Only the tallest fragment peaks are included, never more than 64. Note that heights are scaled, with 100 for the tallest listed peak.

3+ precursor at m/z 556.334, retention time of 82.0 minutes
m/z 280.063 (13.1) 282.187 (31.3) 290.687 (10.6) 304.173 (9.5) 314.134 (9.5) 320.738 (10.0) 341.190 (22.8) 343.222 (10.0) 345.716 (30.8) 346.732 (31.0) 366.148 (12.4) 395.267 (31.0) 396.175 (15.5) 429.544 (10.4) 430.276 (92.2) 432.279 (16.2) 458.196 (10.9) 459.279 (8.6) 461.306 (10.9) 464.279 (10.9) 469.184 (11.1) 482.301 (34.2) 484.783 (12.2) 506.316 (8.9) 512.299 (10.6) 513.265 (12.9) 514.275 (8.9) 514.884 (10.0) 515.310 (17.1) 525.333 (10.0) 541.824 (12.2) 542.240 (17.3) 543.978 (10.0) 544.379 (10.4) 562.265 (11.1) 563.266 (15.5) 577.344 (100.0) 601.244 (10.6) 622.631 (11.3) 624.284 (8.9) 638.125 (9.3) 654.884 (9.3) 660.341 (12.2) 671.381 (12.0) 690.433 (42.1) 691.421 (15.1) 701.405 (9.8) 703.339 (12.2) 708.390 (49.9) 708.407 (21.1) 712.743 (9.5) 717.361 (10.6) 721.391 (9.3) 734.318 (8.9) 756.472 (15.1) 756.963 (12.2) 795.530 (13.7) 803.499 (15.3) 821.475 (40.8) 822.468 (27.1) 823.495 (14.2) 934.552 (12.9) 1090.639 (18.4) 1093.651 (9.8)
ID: GVPALLSPELLFALAR (fairly high, 90%)
Modifications: none
Formula: C79H131N19O20
Monoisotopic mass: 1665.9818 Da
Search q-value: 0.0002
Organism: Bos taurus
Ions assigned:
* 314.134 = SPE internal
* 345.716 = y6(2+)
* 395.267 = PALL internal
* 430.276 = y4
* 515.310 = y9(2+)
* 577.344 = y5
* 690.433 = y6
* 803.499 = y7
* 1090.639 = b11

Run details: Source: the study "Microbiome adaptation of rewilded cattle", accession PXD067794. Origin (species): Bos taurus. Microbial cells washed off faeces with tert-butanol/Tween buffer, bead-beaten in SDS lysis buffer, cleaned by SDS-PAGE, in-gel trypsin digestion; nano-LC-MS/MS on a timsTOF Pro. The sample: material: feces; setting: rewilded free-ranging herd, forest and coastal foraging; extract: microbial cell protein, in-gel tryptic digest. The protease here was trypsin. The mass spectrometer was timsTOF Pro.